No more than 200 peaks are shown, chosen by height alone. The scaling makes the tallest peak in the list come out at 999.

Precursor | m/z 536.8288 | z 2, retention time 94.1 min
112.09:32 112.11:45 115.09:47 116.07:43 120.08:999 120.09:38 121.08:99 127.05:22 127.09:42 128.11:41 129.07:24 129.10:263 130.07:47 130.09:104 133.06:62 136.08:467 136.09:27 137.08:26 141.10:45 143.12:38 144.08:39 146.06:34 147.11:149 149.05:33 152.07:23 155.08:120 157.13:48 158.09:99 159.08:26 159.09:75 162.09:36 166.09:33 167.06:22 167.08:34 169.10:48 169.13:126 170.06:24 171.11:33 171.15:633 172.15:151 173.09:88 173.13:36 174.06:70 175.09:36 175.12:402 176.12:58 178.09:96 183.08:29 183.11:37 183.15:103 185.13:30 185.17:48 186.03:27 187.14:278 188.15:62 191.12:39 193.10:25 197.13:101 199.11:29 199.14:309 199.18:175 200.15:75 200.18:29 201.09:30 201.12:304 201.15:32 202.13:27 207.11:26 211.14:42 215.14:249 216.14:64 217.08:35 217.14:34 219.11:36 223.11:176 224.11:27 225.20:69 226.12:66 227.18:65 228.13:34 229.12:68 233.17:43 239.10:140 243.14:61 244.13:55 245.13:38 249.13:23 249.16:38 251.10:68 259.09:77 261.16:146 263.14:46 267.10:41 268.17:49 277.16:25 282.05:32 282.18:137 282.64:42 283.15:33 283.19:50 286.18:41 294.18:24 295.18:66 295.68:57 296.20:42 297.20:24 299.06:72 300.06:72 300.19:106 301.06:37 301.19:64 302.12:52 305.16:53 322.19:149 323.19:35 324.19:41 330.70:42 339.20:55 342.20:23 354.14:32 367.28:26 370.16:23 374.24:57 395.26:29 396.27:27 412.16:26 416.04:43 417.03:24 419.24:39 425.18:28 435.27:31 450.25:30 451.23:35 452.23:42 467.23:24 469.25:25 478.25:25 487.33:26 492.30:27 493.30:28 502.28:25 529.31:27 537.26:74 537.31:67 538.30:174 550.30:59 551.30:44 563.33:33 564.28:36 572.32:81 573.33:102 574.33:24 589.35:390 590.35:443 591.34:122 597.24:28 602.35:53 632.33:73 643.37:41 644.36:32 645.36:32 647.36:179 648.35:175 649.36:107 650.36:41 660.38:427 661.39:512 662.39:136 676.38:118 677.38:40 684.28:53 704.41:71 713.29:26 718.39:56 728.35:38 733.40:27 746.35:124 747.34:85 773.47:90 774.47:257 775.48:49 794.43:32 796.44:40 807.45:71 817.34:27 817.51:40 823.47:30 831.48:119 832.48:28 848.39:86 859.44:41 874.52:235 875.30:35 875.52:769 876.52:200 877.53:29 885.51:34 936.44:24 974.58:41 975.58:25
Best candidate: VVTIAPGLFR (prob. 99%)
PTMs: none
Monoisotopic mass: 1071.6441 Da
Mass error: -0.9 ppm
Bonds covered: 8 of 9
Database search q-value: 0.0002
Source protein: 3-hydroxyacyl-CoA dehydrogenase type-2 (732961, Q1HPX9)
Observed mass: 1071.643 Da
Residues the ladder does not order: none
Assigned peaks: immonium R-NH3 112.09 | immonium F 120.08 | immonium F 13C 121.08 | y1-NH3 158.09 | a2 171.15 | a2 13C 172.15 | y1 175.12 | y1 13C 176.12 | b2 199.14 | b2 13C 200.15 | int APG 226.12 | int PGL 268.17 | b3-H2O 282.18 | b3-H2O 13C 283.19 | int TIA 286.18 | y5²⁺ 295.18 | b3 300.19 | y2-NH3 305.16 | y2 322.19 | y2 13C 323.19 | y6²⁺ 330.70 | int IAPG 339.20 | b4-H2O 395.26 | y3 435.27 | y4 492.30 | y5-NH3 572.32 | y5 589.35 | y6 660.38 | y7 773.47 | y8 874.52

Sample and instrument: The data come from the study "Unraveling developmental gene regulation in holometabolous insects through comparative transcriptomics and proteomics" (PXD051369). Organism: Bombyx mori. Conditions of this sample: material: whole animal; time: egg, freshly laid (white); stage: egg. Protease: trypsin. The spectra come from Orbitrap Exploris 480, and fragmentation was by HCD.